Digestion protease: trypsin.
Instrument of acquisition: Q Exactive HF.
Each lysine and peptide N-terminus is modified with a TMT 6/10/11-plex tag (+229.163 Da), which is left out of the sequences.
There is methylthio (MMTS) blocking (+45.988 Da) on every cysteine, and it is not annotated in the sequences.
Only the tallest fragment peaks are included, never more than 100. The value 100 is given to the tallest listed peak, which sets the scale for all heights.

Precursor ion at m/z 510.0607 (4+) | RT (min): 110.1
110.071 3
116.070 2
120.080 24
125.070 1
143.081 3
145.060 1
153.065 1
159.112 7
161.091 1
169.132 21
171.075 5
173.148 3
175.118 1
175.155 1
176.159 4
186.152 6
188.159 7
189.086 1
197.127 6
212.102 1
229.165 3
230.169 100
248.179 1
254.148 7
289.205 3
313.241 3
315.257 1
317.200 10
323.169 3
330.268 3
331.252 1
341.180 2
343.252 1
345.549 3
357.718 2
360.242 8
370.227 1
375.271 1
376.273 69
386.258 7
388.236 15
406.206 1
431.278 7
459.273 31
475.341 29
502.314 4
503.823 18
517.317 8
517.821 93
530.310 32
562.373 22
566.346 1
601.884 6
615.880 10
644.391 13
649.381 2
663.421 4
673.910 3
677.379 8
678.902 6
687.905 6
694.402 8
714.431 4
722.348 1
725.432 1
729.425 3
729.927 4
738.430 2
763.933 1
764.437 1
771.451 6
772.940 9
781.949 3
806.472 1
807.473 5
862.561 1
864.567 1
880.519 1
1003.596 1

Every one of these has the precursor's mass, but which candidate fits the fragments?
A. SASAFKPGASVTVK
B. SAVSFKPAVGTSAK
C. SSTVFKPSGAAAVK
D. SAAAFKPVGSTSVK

Selected: D, SAAAFKPVGSTSVK.

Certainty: near certain
Fragment matches:
mz,ion
120.080,imm. F
143.081,int AA
145.060,int GS
161.091,int ST-CO
169.132,int PV-CO
171.075,int ST-H2O
189.086,int ST
197.127,int PV
230.169,tag ion
254.148,int PVG
289.205,a1
317.200,b1
341.180,int PVGS
360.242,a2
370.227,b2-H2O
376.273,y1
388.236,b2
431.278,a3
459.273,b3
475.341,y2
502.314,a4
517.821,b6++
530.310,b4
562.373,y3
566.346,b7++
615.880,b8++
644.391,b9++
649.381,a5
663.421,y4
677.379,b5
678.902,b10-H2O++
687.905,b10++
729.425,b11-H2O++
729.927,b11-H2O++ isotope
738.430,b11++
772.940,b12-H2O++
781.949,b12++
807.473,y6
1003.596,y8